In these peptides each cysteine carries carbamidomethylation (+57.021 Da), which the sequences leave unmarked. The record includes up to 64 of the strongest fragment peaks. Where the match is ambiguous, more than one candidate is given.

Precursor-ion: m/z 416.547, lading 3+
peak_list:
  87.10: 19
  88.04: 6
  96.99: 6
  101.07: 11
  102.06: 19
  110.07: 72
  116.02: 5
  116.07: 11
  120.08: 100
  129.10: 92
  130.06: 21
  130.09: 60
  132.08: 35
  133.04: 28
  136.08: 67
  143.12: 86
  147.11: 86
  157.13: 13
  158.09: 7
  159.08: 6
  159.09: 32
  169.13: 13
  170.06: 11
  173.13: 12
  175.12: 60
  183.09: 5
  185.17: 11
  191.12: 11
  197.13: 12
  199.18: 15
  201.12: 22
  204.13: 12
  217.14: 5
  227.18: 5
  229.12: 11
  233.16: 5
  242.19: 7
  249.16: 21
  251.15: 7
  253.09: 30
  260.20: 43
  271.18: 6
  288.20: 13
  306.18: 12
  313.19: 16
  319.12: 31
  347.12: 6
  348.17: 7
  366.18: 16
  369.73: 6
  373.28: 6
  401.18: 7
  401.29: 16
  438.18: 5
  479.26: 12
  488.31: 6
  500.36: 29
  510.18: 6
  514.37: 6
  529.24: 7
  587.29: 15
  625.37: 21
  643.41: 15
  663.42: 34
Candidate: CWYIHDLLK
Posterior probability: 99%
Modifications: only the fixed ones
Elemental formula: C59H86N14O14S
Explained intensity: 45%
Bonds covered: 7 of 8
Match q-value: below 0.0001
Source protein: Ubiquitin-fold modifier-conjugating enzyme 1 (UFC1, Q9Y3C8)
Protein positions: 69-77
Species: Homo sapiens
Neutral mass: 1246.619 Da
Order not shown by the fragments: C1-W2
Fragment ions: 88.04 [imm. D] | 110.07 [imm. H] | 129.10 [y1-H2O+] | 130.09 [y1-NH3+] | 133.04 [a1+] | 136.08 [imm. Y] | 147.11 [y1+] | 159.09 [imm. W] | 242.19 [y2-H2O+] | 260.20 [y2+] | 313.19 [y5++] | 319.12 [a2+] | 347.12 [b2+] | 366.18 [IHD internal] | 369.73 [y6++] | 373.28 [y3+] | 438.18 [b6++] | 479.26 [IHDL internal] | 488.31 [y4+] | 510.18 [b3+] | 529.24 [YIHD internal] | 625.37 [y5+]

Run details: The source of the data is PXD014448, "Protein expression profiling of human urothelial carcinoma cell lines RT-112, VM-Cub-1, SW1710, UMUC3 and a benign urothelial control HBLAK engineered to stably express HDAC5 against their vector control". The biological source of the sample is Homo sapiens. Recorded for this sample: strain: UM-UC-3; material: cultured cells; genotype: empty vector control; health: urothelial carcinoma; medium: DMEM GlutaMAX with 10% fetal calf serum. Protease: trypsin. Fragment spectra were generated by HCD and measured on Q Exactive.